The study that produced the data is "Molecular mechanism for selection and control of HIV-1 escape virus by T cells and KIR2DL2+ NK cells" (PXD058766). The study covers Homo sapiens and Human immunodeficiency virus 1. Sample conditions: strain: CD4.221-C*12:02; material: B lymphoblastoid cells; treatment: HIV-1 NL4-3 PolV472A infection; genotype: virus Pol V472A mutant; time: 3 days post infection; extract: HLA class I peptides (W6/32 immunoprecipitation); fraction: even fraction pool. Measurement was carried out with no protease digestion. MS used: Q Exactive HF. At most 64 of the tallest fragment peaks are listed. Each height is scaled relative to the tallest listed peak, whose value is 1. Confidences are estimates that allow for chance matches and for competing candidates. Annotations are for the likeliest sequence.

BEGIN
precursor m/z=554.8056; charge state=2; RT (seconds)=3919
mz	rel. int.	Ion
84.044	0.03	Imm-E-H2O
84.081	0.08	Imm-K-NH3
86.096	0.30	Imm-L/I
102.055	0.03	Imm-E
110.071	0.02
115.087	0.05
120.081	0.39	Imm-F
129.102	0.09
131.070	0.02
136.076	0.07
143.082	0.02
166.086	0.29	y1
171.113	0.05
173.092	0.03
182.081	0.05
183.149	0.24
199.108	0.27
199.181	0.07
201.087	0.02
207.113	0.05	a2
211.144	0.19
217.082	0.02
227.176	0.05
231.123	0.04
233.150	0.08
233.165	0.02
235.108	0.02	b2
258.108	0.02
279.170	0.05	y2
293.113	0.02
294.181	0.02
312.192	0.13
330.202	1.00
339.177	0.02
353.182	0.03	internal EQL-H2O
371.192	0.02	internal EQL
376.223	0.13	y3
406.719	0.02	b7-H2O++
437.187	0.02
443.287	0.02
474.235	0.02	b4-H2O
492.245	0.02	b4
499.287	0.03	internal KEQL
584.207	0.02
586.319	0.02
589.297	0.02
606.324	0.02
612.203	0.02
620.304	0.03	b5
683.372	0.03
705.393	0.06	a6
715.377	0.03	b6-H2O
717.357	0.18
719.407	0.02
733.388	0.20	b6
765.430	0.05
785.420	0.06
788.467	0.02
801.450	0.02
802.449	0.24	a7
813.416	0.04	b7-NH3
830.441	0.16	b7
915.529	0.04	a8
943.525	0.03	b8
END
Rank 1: FSKEQLPIF
Confidence in the match: 99%
Chemical formula: C54H81N11O14; Matched intensity: 43%; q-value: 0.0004; From protein: Transcription factor A, mitochondrial (TFAM, Q00059); Residues: 60-68; Species: Homo sapiens